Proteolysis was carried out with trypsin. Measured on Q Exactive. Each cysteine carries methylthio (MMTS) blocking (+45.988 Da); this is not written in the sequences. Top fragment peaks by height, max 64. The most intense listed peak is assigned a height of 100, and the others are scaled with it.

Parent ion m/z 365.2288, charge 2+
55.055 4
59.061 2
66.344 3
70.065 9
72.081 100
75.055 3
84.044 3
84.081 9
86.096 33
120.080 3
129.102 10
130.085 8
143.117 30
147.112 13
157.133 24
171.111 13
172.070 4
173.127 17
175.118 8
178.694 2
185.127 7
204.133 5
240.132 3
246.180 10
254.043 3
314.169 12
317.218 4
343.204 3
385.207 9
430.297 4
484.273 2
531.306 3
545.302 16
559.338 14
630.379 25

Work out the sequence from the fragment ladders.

Charge 2+ and m/z 365.2288 put the neutral mass of the precursor at 728.443 Da.

y series read C-terminus first; origin at water plus a proton (19.018):
y1 147.112: +128.094 = K
y2 246.180: +99.068 = V
y3 317.218: +71.038 = A
y4 430.297: +113.079 = L/I
y5 559.338: +129.041 = E
y6 630.379: +71.041 = A
End of the y ladder to MH+: 99.07 = V

b ions in order from the N-terminus, measured from a proton (1.007):
b2 171.111: +170.104 = possibly A + V, or G + L/I
b? 484.273: +313.162 = a gap of unknown composition
Spacing between the final b ion and MH+ minus water: 227.17 = possibly K + V

The peptide comes out as VAELAVK, calculated mass 728.443 Da. Caveat: nothing in these steps tells L from I.

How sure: high, 99%
Peak annotations: immonium V = 72.081, immonium L/I = 86.096, a2 = 143.117, y6 = 630.379, int(LA-CO) = 157.133, y5 = 559.338, y1 = 147.112, b2 = 171.111, int(AEL) = 314.169, y2 = 246.180, y1-H2O = 129.102, immonium K-NH3 = 84.081, int(AELA) = 385.207, y1-NH3 = 130.085, int(LA) = 185.127, y4 = 430.297, y3 = 317.218, immonium E-H2O = 84.044, b5 = 484.273